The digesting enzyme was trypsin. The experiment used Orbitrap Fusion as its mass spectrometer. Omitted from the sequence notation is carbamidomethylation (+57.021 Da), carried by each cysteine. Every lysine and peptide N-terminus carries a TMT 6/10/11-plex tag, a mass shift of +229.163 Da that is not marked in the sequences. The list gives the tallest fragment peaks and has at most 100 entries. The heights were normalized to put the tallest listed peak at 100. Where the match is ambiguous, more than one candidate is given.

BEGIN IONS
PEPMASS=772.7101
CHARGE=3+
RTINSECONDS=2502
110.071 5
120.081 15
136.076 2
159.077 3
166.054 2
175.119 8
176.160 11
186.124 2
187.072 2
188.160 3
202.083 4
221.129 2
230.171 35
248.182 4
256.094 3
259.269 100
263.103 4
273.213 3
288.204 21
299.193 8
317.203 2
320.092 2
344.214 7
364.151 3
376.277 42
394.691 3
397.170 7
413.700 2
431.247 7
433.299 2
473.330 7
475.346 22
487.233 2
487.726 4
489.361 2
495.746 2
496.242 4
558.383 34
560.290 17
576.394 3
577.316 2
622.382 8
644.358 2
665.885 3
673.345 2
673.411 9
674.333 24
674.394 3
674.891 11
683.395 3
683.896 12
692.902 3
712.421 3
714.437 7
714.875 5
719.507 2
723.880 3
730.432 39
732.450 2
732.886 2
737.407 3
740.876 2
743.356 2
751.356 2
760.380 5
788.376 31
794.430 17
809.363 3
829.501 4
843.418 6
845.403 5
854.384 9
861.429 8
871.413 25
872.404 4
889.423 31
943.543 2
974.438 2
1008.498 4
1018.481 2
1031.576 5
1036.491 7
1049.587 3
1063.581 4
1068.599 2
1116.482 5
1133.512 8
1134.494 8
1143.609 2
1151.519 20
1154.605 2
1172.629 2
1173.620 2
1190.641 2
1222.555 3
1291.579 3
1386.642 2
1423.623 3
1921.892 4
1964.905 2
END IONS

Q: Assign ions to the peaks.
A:
y1	376.277
y5-CH4SO	730.432
tag ion	230.171
y3-CH4SO	558.383
b6	889.423
b5	788.376
b6-H2O	871.413
b4	674.333
y2	475.346
b8	1151.519
y5	794.430
b3	560.290
immonium F	120.081
y4-CH4SO	673.411
y3	622.382
b8-NH3	1134.494
a6	861.429
b8-H2O	1133.512
b2	431.247
b7	1036.491
b1	344.214
a5	760.380
y6-CH4SO	829.501
b6-NH3	872.404
a7	1008.498
y4	737.407
int. TFD	364.151
b11	1423.623
b9	1222.555
b10-H2O	1291.579
y7-CH4SO	943.543
b7-H2O	1018.481
int. GN(deam)M(ox)	320.092

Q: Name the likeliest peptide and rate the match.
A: NSENNTFDASNVGN(deam)M(ox)VK
Confidence: firm, 99%